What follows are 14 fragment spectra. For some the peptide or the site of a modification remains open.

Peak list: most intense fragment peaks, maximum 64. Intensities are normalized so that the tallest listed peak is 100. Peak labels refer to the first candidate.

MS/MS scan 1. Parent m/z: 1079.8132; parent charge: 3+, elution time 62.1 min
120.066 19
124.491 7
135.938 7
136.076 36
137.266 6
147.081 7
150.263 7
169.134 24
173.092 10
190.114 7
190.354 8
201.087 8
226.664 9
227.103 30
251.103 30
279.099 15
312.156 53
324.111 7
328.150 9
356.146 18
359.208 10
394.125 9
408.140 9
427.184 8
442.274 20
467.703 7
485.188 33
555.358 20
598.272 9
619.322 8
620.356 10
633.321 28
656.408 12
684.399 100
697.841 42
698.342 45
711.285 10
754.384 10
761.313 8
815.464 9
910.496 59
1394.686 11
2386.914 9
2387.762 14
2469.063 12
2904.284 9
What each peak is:
y1	120.066
b1	442.274
b2	555.358
b3	684.399
b5	910.496
b8++	633.321
b9	1394.686
b9++	697.841
b10++	754.384
y2-H2O	173.092
a3	656.408
internal AE	201.087
internal EP	227.103
internal DY-CO	251.103
internal DY	279.099
internal DPV	312.156
internal EPE	356.146
internal DYD	394.125
internal EDY	408.140
internal DDPV	427.184
internal EPEE	485.188
internal PEEEI	598.272
internal PEPEEE	711.285
imm. Y	136.076
b9++ 13C	698.342
Sequence: [TMTpro]-HLEPEPEEEIIAEDYDDDPVDYEAT
Reliability: 0.90
Bond coverage: 8 of 24; Order not fixed by the main ion series: P4-E5, P6-E8, I11-A24

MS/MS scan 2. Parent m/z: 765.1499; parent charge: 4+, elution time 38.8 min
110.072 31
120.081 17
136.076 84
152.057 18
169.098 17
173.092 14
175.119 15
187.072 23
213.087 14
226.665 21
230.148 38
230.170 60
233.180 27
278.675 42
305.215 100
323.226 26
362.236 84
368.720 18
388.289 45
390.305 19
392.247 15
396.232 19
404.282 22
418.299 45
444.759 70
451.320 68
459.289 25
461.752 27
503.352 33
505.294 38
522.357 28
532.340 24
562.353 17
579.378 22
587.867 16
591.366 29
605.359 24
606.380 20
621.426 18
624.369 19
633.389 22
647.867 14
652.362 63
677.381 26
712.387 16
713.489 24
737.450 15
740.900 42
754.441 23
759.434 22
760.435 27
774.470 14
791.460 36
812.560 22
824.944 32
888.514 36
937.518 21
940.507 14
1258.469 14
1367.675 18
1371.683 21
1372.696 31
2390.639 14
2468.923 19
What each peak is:
y1	451.320
y2	579.378
y4	791.460
y4++	396.232
y5	888.514
y5++	444.759
b7++	647.867
b8++	712.387
b9++	740.900
b11++	824.944
y2-NH3	562.353
y3-NH3	677.381
internal K[TMTpro]EA	633.389
imm. Y	136.076
tag ion	305.215
Sequence: [TMTpro]-NDK[TMTpro]EAAGEGPALYEDPPDQK[TMTpro] picked at isotope +1
Reliability: 0.90
Bond coverage: 8 of 19; Order not fixed by the main ion series: N1-G7, P10-A11, L12-D15, P17-D18

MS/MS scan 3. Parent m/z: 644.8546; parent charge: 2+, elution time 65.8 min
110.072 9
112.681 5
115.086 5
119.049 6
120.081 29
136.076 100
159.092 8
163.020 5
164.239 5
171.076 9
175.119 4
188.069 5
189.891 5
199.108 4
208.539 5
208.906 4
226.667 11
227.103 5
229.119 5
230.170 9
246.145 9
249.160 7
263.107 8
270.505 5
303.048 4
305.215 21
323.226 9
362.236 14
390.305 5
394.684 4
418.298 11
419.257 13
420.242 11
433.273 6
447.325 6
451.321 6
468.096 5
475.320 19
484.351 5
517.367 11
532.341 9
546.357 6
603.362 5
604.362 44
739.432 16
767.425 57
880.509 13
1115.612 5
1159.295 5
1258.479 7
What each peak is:
y2	246.145
b1	362.236
b2	475.320
b3	604.362
b4	767.425
b5	880.509
y2-NH3	229.119
a2	447.325
a4	739.432
imm. Y	136.076
tag ion	305.215
Sequence: [TMTpro]-GLEYLYLN
Reliability: 0.99
Bond coverage: 6 of 7; Order not fixed by the main ion series: L7-N8

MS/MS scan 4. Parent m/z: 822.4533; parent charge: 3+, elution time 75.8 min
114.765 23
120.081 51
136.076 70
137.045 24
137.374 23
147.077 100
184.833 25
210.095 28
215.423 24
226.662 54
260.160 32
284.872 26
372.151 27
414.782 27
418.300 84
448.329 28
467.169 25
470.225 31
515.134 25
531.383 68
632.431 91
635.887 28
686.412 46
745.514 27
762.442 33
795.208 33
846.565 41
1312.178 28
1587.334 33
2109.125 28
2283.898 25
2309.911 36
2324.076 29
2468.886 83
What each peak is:
y1	147.077
y2	260.160
b1	418.300
b2	531.383
b3	632.431
b4	745.514
b5	846.565
internal QDQ	372.151
imm. Y	136.076
Sequence: [TMTpro]-IITITGTQDQIQNAQYLLQ
Reliability: 0.90
Bond coverage: 7 of 18; Order not fixed by the main ion series: G6-L17

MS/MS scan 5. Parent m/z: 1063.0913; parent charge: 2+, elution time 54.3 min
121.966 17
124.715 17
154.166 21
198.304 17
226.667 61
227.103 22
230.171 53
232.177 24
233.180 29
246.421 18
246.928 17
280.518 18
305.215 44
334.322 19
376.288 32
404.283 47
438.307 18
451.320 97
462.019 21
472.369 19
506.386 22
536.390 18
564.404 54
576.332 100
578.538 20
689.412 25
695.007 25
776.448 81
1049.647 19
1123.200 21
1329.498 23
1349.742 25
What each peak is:
y1	451.320
y2	564.404
y9	1349.742
b1	404.283
b3	576.332
b4	689.412
b5	776.448
a1	376.288
internal PE	227.103
tag ion	305.215
Sequence: [TMTpro]-VGDLSPEITTEDIK[TMTpro]
Reliability: 0.90
Bond coverage: 6 of 13; Order not fixed by the main ion series: G2-D3, P6-D12

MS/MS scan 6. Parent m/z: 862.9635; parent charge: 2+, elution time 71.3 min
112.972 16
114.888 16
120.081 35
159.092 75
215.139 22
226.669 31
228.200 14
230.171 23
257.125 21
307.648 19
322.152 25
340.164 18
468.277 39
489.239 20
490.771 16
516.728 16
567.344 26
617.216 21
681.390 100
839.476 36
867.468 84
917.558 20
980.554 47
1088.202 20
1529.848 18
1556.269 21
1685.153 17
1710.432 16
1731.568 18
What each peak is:
b1	468.277
b2	567.344
b3	681.390
b4	867.468
b5	980.554
y3-H2O	257.125
a4	839.476
internal TI	215.139
imm. W	159.092
Sequence: [TMTpro]-YVNWIQQTIAAN
Reliability: 0.70

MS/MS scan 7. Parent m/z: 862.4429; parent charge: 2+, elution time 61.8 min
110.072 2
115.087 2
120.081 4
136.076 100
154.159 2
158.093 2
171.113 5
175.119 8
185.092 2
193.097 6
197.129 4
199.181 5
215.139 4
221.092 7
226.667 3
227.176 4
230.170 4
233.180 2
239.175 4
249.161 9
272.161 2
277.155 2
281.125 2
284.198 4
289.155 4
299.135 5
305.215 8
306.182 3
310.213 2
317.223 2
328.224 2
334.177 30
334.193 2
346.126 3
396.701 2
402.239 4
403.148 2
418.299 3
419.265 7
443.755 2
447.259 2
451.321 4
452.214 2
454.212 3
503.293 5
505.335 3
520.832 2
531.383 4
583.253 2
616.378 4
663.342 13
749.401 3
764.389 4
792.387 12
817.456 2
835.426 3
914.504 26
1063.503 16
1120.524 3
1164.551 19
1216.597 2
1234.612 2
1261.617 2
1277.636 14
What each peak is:
y1	175.119
y5	503.293
y6	616.378
y8	817.456
y9	914.504
y10	1063.503
y11	1164.551
y12	1277.636
b2	171.113
b3	334.177
b4	447.259
y1-NH3	158.093
a3	306.182
a4	419.265
internal PS	185.092
internal GY-CO	193.097
internal LT-H2O	197.129
internal IL-CO	199.181
internal LT	215.139
internal GY	221.092
internal IL	227.176
internal YI-CO	249.161
internal LGT	272.161
internal YI	277.155
internal PSN-H2O	281.125
internal PSN	299.135
internal ILT-H2O	310.213
internal ILT	328.224
imm. Y	136.076
Sequence: LGYILTC[Methylthio]PSNLGTGLR
Reliability: 0.99
Bond coverage: 10 of 15; Order not fixed by the main ion series: L1-G2, S9-N10, G12-L15

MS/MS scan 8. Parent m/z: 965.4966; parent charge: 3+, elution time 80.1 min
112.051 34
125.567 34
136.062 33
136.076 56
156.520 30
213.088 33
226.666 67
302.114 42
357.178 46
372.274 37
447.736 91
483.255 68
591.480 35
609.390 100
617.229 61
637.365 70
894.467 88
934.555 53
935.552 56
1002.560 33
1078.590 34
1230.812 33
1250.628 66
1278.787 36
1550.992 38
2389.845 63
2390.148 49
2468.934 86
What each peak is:
y3	609.390
y6	934.555
b3	637.365
b5	894.467
b7	1078.590
b9	1250.628
internal ALGD	357.178
imm. Y	136.076
y6 13C	935.552
Sequence: [TMTpro]-NFAQEALGDVVYC[Methylthio]SLPEVGTK[TMTpro]
Reliability: 0.90
Bond coverage: 6 of 20; Order not fixed by the main ion series: N1-A3, Q4-E5, A6-L7, G8-D9, V10-L15, P16-V18, G19-K21

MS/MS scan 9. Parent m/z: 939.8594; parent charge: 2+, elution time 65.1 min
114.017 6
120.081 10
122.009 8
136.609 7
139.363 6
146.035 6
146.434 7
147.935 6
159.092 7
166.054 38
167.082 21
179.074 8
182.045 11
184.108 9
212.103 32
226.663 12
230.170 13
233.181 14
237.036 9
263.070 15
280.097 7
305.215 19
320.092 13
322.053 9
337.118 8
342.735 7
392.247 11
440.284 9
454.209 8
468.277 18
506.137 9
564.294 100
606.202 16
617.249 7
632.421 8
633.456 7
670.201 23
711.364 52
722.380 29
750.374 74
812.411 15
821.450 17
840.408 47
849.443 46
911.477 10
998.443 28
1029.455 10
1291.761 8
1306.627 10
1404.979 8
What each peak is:
y1	166.054
y2	280.097
y3	337.118
y6	670.201
b1	392.247
b3	564.294
b4	750.374
b5	849.443
b6	998.443
y2-NH3	263.070
y3-NH3	320.092
y6-CH4SO	606.202
a4	722.380
a5	821.450
internal PN-CO	184.108
internal PN	212.103
internal SC[Methylthio]	237.036
imm. W	159.092
tag ion	305.215
Sequence: [TMTpro]-SGDWVC[Methylthio]PNPSC[Methylthio]GNM[Oxidation]
Reliability: 0.99
Bond coverage: 9 of 13; Order not fixed by the main ion series: G2-D3, P7-N8, P9-C11

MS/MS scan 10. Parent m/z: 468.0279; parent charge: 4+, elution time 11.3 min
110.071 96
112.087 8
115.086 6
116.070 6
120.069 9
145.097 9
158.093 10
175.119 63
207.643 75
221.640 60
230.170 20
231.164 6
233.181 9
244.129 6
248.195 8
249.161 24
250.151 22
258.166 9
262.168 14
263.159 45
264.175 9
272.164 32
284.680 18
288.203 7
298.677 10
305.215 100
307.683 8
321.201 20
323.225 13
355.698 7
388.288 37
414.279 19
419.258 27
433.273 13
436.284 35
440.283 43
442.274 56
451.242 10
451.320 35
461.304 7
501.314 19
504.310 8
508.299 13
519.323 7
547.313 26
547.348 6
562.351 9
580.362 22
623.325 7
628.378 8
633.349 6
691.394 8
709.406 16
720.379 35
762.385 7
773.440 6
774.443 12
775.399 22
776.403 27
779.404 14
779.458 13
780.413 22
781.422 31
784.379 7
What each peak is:
y1	451.320
y2	580.362
y3	709.406
y5++	628.378
y5+++	419.258
b1	442.274
b1++	221.640
b2++	272.164
b3++	307.683
y2-H2O	562.351
y3-H2O	691.394
b2-H2O++	263.159
b3-H2O++	298.677
b4-H2O++	355.698
a1	414.279
imm. H	110.071
tag ion	305.215
Sequence: [TMTpro]-HTANK[TMTpro]EEK[TMTpro]
Reliability: 0.99
Bond coverage: 6 of 7; Order not fixed by the main ion series: N4-K5

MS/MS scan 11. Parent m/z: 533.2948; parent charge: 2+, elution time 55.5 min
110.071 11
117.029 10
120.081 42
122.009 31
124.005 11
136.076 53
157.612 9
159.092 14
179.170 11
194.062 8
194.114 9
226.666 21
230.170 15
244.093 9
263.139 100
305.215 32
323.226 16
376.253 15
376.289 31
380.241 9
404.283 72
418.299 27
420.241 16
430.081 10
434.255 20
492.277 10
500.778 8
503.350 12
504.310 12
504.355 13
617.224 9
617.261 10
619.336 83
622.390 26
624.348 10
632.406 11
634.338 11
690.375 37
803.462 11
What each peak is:
y2	263.139
b1	376.253
b2	504.310
b3	619.336
b4	690.375
b5	803.462
imm. F	120.081
tag ion	305.215
Sequence: [TMTpro]-AQDALPF
Reliability: 0.95
Bond coverage: 5 of 6; Order not fixed by the main ion series: P6-F7

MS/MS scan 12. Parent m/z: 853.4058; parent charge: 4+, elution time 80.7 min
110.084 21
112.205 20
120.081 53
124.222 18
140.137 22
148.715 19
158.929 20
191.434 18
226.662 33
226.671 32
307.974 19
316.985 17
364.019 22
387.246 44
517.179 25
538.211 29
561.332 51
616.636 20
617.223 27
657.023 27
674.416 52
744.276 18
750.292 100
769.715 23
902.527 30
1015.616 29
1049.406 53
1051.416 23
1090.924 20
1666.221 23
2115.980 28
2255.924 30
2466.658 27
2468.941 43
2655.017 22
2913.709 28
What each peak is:
y4	538.211
y6	750.292
y9	1049.406
b2	561.332
b3	674.416
b5	902.527
b6	1015.616
imm. F	120.081
Sequence: [TMTpro]-QQLVELVAEQADLEQTFNPSDPDC[Methylthio]VDR picked at isotope +1
Reliability: 0.80
Could also be: [TMTpro]-QQLVELVAEQADLEQTFN[Deamidated]PSDPDC[Methylthio]VDR (prob. 0.05)

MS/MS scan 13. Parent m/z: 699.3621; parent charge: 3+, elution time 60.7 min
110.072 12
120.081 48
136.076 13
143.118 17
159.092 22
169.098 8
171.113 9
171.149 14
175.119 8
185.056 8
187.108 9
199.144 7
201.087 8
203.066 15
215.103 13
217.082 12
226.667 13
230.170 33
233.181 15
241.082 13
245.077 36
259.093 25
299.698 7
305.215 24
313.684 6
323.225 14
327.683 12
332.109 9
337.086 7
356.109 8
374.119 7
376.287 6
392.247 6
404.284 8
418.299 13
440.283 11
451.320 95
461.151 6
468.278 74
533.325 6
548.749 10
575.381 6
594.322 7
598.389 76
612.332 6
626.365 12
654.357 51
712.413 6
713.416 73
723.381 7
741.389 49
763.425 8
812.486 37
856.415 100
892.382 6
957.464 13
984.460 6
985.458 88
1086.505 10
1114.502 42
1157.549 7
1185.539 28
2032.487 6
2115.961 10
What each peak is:
y1	451.320
y2	598.389
y2++	299.698
y3	713.416
y4	812.486
b1	468.278
b2	654.357
b3	741.389
b4	856.415
b5	985.458
b6	1114.502
b7	1185.539
y8-NH3++	612.332
b3-H2O	723.381
a1	440.283
a2	626.365
a5	957.464
a6	1086.505
a7	1157.549
internal AV-CO	143.118
internal AV	171.113
internal VV-CO	171.149
internal SD-H2O	185.056
internal VD-CO	187.108
internal VV	199.144
internal EA	201.087
internal SD	203.066
internal VD	215.103
internal DE-CO	217.082
internal EE-H2O	241.082
internal DE	245.077
internal EE	259.093
internal SDE	332.109
internal DEE-H2O	356.109
internal DEE	374.119
internal SDEE	461.151
imm. F	120.081
imm. Y	136.076
imm. W	159.092
tag ion	305.215
Sequence: [TMTpro]-YWSDEEAVVDFK[TMTpro]
Reliability: 0.99
Bond coverage: 11 of 11; Order not fixed by the main ion series: none

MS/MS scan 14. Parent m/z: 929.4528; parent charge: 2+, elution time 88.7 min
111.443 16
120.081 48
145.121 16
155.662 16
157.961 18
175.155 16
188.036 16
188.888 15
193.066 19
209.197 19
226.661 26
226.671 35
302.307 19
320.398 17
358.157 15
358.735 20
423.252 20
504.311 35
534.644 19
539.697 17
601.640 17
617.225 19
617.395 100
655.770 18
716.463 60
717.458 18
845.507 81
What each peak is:
b2	504.311
b3	617.395
b4	716.463
b5	845.507
imm. F	120.081
Sequence: [TMTpro]-QALVEFEDVLGAC[Methylthio]N
Reliability: 0.60

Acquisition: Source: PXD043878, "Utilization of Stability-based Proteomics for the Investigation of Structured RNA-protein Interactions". Taxon: Homo sapiens. Conditions of this sample: strain: LNCaP; material: nuclear lysate. Proteins were digested with trypsin. Measured on Orbitrap Exploris 480 (HCD).